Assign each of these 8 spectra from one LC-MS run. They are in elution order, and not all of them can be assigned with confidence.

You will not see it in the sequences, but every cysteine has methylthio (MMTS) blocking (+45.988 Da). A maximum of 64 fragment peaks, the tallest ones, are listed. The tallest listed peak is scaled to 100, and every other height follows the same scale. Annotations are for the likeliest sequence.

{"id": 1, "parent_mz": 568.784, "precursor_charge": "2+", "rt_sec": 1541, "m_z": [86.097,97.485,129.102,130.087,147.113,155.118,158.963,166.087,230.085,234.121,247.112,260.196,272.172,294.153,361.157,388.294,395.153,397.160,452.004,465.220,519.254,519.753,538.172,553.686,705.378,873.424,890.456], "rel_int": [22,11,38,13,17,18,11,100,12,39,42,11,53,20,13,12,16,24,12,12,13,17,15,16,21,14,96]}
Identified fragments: 147.113 y1, 260.196 y2, 388.294 y3, 705.378 y6, 890.456 y8, 519.254 y9^2+, 247.112 b2, 361.157 b3, 129.102 y1-18, 130.087 y1-17, 873.424 y8-17, 86.097 immonium L/I, 519.753 y9^2+ M+1
Proposed peptide: VM(+15.99)NASDDKIK
Confidence: 99%
PTMs: oxidation on M2; Source protein: Mannose-6-phosphate isomerase (PMI40, P29952); Taxon: Saccharomyces cerevisiae

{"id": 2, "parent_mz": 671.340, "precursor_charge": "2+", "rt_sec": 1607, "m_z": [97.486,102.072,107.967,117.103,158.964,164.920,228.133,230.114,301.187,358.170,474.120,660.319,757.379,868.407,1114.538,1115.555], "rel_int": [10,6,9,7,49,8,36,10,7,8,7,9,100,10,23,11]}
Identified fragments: 660.319 y6, 757.379 y7, 1114.538 y10, 228.133 b2, 868.407 y8-17, 301.187 a3, 230.114 int QT, 358.170 int QTQ
Proposed peptide: VQTQQPPSQSNK
Confidence: 90%
PTMs: none; Source protein: Mitochondrial magnesium exporter 1 (MME1, Q03829); Taxon: Saccharomyces cerevisiae

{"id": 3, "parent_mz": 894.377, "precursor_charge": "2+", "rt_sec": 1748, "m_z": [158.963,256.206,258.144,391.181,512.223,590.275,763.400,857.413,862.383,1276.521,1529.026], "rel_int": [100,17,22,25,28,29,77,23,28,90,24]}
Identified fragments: 391.181 y3, 590.275 y5, 1276.521 y12, 512.223 b4, 258.144 y2-18, 862.383 prec-64^2+
Proposed peptide: M(+15.99)LNHPSQGSDDAQDEK
Confidence: 60%
Next best: another sequence or form, 40%

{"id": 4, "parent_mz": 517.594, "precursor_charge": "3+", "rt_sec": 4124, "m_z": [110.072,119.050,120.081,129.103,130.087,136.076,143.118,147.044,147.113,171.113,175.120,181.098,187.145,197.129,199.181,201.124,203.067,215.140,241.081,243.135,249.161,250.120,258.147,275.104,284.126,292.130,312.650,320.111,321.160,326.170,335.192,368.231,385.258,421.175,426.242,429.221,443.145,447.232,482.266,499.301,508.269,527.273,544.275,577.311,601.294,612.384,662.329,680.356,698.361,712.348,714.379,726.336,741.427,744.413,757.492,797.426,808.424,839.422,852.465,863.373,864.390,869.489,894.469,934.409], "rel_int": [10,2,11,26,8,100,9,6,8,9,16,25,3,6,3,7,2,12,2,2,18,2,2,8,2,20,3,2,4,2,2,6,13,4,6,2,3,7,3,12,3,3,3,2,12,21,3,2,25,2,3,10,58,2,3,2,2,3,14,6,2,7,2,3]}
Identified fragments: 147.113 y1, 335.192 y3, 482.266 y4, 726.336 y6, 839.422 y7, 527.273 b4, 321.160 b5^2+, 712.348 b6, 129.103 y1-18, 130.087 y1-17, 312.650 b5-17^2+, 808.424 b7-17, 110.072 immonium H, 120.081 immonium F
Proposed peptide: KNFHNAIDEFSTK
Confidence: 90%
PTMs: none; Source protein: Phospholipid-transporting ATPase DNF2 (DNF2, Q12675); Taxon: Saccharomyces cerevisiae

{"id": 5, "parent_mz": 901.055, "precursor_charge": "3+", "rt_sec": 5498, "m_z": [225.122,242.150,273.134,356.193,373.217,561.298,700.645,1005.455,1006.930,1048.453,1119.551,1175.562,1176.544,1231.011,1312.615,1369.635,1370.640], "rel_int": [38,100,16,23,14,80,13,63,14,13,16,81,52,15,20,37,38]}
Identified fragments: 373.217 y3, 561.298 y5, 1005.455 y9, 1175.562 y11, 1312.615 y12, 1369.635 y13, 1006.930 y18^2+, 242.150 b2, 356.193 b3, 225.122 b2-17, 1370.640 y13 M+1
Proposed peptide: IQNWM(+15.99)DDSYYGHGLTNNDSTPTR
Confidence: 90%
PTMs: oxidation on M5; Source protein: Signaling mucin MSB2 (MSB2, P32334); Taxon: Saccharomyces cerevisiae

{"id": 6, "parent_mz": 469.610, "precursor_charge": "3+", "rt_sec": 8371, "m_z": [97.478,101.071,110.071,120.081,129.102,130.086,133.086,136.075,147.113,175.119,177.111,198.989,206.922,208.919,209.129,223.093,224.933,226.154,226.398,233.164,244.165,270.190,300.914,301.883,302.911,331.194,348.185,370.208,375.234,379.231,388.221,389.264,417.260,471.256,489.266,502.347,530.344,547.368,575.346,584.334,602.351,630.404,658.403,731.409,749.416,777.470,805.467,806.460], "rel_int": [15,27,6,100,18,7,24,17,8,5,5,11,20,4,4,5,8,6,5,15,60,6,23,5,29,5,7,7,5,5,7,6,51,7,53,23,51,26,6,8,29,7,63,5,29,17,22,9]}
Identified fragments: 147.113 y1, 244.165 y2, 331.194 y3, 388.221 y4, 489.266 y5, 602.351 y6, 749.416 y7, 270.190 b2, 417.260 b3, 530.344 b4, 658.403 b5, 805.467 b6, 129.102 y1-18, 130.086 y1-17, 226.154 y2-18, 370.208 y4-18, 471.256 y5-18, 584.334 y6-18, 731.409 y7-18, 389.264 a3, 502.347 a4, 630.404 a5, 777.470 a6, 101.071 immonium Q, 120.081 immonium F
Proposed peptide: RLFLQFLTGSPK
Confidence: 99%
PTMs: none; Source protein: Ubiquitin fusion degradation protein 4 (UFD4, P33202); Taxon: Saccharomyces cerevisiae

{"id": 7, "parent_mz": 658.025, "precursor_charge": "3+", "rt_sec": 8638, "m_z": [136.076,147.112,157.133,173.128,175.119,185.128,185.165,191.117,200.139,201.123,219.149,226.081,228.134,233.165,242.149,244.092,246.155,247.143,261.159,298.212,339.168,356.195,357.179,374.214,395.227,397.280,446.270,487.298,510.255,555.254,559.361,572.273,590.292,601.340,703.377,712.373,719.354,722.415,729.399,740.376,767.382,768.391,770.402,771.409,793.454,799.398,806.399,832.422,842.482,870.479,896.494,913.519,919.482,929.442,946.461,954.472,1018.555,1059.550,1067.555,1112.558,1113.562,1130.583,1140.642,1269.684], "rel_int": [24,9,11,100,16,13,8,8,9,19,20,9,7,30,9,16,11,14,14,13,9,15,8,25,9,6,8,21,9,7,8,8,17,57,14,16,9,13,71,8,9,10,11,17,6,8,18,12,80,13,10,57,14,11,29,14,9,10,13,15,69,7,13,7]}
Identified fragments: 175.119 y1, 246.155 y2, 374.214 y3, 487.298 y4, 601.340 y5, 729.399 y6, 842.482 y7, 913.519 y8, 1140.642 y10, 1269.684 y11, 261.159 b2, 590.292 b6, 703.377 b7, 832.422 b8, 946.461 b9, 1059.550 b10, 1130.583 b11, 712.373 y6-17, 896.494 y8-17, 929.442 b9-17, 1113.562 b11-17, 233.165 a2, 157.133 int LA-28, 185.128 int LA, 200.139 int NL-28, 226.081 int EN-18, 228.134 int NL, 242.149 int QI, 244.092 int EN, 298.212 int LAL, 356.195 int LQN
Proposed peptide: IFGGSQIENLALQNIQAR
Confidence: 99%
PTMs: none; Source protein: Glutamine-dependent NAD(+) synthetase (QNS1, P38795); Taxon: Saccharomyces cerevisiae

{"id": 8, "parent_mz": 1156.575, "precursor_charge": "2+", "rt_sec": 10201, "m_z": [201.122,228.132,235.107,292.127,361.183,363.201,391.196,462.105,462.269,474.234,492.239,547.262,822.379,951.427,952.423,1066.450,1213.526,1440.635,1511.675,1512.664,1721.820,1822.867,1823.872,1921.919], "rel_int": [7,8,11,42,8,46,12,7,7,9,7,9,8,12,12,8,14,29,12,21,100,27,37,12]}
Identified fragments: 361.183 y3, 547.262 y4, 822.379 y6, 951.427 y7, 1066.450 y8, 1213.526 y9, 1440.635 y11, 1511.675 y12, 1721.820 y14, 1822.867 y15, 1921.919 y16, 235.107 b2, 292.127 b3, 391.196 b4, 363.201 a4, 201.122 int VT, 228.132 int NL, 952.423 y7 M+1, 1823.872 y15 M+1
Proposed peptide: YAGVVTPLANLFDEFQWGER
Confidence: 99%
PTMs: none; Source protein: Putative magnesium-dependent phosphatase YER134C (YER134C, P40081); Taxon: Saccharomyces cerevisiae

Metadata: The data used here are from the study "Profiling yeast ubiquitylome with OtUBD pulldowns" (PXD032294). Derived from Saccharomyces cerevisiae. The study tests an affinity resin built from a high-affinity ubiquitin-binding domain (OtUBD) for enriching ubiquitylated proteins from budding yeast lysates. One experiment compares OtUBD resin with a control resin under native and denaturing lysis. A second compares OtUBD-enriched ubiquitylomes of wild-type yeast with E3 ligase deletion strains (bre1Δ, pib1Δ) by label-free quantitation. Sample conditions: material: whole cell lysate, affinity pulldown eluate; medium: YPD; time: mid-exponential phase. Protease for the digest: trypsin. These spectra were measured on Q Exactive.